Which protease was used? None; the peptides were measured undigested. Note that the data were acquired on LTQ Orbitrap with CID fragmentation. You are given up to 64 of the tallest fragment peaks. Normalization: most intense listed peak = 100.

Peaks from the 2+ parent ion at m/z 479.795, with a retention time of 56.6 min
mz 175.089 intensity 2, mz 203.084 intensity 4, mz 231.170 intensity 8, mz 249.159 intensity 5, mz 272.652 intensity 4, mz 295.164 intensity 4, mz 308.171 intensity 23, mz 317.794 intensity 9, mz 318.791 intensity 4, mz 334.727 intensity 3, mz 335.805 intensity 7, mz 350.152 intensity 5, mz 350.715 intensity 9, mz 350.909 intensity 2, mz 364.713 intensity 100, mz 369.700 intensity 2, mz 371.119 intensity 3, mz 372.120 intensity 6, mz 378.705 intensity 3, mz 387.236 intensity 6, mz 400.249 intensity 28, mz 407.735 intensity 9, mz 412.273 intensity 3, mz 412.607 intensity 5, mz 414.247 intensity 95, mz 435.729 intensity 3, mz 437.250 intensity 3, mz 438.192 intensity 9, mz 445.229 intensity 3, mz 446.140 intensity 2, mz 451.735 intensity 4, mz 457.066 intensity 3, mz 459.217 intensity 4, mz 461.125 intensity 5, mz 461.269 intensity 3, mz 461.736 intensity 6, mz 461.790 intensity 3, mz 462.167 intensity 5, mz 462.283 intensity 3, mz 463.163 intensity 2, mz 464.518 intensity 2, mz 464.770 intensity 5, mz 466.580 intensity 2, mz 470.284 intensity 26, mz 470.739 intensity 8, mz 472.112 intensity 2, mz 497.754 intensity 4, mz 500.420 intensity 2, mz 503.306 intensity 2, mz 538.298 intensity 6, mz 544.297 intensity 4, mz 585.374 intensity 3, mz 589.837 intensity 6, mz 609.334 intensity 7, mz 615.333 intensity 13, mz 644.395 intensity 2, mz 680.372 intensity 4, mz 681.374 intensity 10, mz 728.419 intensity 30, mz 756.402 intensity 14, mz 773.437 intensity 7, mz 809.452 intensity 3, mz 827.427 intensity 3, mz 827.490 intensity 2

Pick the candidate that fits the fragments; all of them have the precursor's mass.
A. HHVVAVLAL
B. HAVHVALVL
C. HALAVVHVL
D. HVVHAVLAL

B, i.e. HAVHVALVL.

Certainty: 99%
Peak labels: {"231.170": "y2", "272.652": "b5 2+", "308.171": "b3", "364.713": "b7 2+", "414.247": "b8 2+", "445.229": "b4", "544.297": "b5", "615.333": "b6", "728.419": "b7", "827.490": "b8"}